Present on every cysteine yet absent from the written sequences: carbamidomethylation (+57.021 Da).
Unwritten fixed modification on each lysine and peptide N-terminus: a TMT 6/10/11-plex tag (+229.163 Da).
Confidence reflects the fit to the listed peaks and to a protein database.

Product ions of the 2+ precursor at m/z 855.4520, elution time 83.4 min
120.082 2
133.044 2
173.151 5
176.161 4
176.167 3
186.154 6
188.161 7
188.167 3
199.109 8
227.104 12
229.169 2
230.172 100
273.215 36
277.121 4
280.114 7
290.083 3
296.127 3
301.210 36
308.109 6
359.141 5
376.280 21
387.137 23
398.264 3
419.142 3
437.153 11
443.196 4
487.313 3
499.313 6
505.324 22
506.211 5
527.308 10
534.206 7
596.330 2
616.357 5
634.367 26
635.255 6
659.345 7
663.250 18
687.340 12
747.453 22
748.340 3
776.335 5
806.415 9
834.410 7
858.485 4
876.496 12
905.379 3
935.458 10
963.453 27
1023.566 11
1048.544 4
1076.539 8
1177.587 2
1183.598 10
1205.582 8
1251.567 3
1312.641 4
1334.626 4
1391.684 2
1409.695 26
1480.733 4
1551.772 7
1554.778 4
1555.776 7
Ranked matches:
* APECFEIEEK - high, 99%
Formula: C70[13C]8H122N14[15N]2O24S
Bond coverage: 9 of 9
Measured neutral mass: 1708.889 Da
Order not shown by the fragments: none
Labelled peaks:
ion	m/z
y1 +K	376.280
y2 +E	505.324
y3 +E	634.367
y4 +I	747.453
y5 +E	876.496
y6 +F	1023.566
y7 +C	1183.598
y8 +E	1312.641
y9 +P	1409.695
b1 +A	301.210
b2 +P	398.264
b3 +E	527.308
b4 +C	687.340
b5 +F	834.410
b6 +E	963.453
b7 +I	1076.539
b8 +E	1205.582
b9 +E	1334.626
y2-H2O	487.313
y3-H2O	616.357
y5-H2O	858.485
y9-H2O	1391.684
a1	273.215
a3	499.313
a4	659.345
a5	806.415
a6	935.458
a7	1048.544
a8	1177.587
internal PE-CO	199.109
internal PE	227.104
internal FE	277.121
internal CF-CO	280.114
internal EC	290.083
internal CF	308.109
internal PEC	387.137
internal ECF-H2O	419.142
internal ECF	437.153
internal PECF	534.206
internal PECFE	663.250
internal PECFEI	776.335
immonium F	120.082
immonium C(cam)	133.044
tag ion	230.172

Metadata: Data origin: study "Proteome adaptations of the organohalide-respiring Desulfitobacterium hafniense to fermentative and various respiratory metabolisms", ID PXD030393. The sample was sourced from Desulfitobacterium hafniense DCB-2. Cleavage enzyme: trypsin. How were the spectra acquired? On Orbitrap Fusion Lumos, using HCD.